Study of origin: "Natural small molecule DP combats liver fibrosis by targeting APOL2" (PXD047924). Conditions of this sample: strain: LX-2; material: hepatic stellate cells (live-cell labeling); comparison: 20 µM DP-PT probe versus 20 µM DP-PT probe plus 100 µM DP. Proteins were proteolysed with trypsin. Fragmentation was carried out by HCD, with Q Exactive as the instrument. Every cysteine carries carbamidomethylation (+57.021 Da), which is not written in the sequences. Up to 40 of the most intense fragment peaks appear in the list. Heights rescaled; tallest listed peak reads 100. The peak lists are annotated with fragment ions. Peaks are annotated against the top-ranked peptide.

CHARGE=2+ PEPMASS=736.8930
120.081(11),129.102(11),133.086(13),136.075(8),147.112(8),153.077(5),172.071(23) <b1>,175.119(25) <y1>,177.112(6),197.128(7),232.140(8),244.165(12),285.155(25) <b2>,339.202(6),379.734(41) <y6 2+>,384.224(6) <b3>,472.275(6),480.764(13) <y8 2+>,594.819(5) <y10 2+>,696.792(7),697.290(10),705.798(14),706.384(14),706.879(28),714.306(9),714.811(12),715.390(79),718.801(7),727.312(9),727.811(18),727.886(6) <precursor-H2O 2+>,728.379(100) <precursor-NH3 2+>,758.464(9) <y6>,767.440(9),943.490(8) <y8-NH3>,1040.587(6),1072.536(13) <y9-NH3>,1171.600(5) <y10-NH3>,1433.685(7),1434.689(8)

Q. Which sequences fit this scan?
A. [+43.0058]-QLVESDINSLRR
Conf.: very likely